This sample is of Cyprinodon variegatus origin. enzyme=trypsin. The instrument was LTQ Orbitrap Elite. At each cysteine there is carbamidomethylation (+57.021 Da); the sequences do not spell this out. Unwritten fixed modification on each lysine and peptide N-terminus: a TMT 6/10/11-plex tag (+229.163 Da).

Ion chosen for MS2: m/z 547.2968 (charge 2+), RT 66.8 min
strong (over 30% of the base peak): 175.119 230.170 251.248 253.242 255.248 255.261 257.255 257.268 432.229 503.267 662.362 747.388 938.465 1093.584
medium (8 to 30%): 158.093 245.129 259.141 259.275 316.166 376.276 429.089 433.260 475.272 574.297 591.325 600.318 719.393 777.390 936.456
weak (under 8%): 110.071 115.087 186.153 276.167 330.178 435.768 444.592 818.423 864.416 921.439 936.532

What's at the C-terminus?
Arginine, symbol R.

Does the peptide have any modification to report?
The answer is no.

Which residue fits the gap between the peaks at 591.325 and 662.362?
The residue mass of alanine (A) is 71.037, which matches the gap of 71.037.

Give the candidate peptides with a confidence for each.
SDAPFATR, confident

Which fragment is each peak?
y(1)-NH3 at 158.093 | y(1) at 175.119 | tag ion at 230.170 | y(2)-NH3 at 259.141 | y(2) at 276.167 | APF internal at 316.166 | y(3)-NH3 at 330.178 | b(2) at 432.229 | a(3) at 475.272 | b(3) at 503.267 | y(5)-NH3 at 574.297 | y(5) at 591.325 | b(4) at 600.318 | y(6) at 662.362 | a(5) at 719.393 | b(5) at 747.388 | y(7) at 777.390 | b(6) at 818.423 | p at 1093.584

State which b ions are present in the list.
b2, b3, b4, b5 and b6.

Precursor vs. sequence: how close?
Against the calculated m/z of 547.2956, the error is +2.2 ppm.

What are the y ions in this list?
y1, y2, y5, y6 and y7.

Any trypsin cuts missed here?
Count: 0.